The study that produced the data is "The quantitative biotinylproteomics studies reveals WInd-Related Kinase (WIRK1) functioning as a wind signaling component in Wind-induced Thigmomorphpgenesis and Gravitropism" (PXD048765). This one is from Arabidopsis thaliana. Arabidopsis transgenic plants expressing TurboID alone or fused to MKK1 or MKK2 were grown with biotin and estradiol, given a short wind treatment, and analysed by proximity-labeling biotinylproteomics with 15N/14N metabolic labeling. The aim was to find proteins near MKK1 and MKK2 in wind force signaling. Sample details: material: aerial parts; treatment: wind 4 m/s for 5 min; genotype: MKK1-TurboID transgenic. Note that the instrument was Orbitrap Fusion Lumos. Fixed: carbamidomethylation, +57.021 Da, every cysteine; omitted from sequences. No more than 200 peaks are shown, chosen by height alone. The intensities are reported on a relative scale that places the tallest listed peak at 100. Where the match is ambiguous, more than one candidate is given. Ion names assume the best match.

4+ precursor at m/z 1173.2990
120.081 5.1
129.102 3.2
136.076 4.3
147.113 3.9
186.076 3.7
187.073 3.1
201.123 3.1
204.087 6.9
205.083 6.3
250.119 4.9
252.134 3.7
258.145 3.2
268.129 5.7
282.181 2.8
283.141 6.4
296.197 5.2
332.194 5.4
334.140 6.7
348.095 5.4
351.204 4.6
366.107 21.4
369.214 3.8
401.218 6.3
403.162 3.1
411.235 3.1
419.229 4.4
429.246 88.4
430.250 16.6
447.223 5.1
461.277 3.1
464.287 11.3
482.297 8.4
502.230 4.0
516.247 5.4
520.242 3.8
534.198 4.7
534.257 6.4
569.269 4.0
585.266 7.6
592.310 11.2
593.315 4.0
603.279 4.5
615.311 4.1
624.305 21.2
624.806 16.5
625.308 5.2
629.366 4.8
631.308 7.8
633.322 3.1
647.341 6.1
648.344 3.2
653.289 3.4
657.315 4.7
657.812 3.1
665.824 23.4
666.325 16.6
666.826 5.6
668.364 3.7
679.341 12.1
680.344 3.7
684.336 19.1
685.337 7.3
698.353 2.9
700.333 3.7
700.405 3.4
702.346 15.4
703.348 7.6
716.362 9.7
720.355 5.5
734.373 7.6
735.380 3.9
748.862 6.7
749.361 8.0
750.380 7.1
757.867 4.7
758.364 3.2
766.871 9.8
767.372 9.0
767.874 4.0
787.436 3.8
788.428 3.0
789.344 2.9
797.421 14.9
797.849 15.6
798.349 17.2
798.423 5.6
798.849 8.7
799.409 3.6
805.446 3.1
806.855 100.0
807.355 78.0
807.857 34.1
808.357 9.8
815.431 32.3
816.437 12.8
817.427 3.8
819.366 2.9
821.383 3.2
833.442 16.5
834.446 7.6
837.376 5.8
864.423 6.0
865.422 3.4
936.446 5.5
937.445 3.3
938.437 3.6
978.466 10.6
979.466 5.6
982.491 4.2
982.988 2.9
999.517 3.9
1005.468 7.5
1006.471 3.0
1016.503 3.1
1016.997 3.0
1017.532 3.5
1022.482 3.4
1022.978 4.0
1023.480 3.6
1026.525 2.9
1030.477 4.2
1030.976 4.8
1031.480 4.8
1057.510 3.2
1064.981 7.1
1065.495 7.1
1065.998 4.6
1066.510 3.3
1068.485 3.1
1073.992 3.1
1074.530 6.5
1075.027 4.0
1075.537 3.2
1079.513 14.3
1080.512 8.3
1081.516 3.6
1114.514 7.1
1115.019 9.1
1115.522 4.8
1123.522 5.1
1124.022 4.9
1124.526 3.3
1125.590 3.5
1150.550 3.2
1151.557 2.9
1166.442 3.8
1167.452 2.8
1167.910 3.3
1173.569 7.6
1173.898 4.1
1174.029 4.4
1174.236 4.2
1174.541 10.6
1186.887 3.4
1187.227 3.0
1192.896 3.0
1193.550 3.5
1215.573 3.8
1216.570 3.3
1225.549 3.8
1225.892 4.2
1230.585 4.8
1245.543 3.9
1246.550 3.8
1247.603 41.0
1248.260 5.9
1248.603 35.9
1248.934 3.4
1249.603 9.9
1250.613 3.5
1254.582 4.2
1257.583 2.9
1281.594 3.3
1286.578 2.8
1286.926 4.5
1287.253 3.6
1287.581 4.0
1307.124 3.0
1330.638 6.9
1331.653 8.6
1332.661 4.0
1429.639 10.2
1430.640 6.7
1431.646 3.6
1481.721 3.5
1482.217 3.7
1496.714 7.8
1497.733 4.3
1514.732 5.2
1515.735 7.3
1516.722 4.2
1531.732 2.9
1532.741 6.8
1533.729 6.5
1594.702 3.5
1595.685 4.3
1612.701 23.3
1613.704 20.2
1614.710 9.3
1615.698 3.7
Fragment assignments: no assignments
Likeliest peptide: no confident match
Observed mass: 4689.167 Da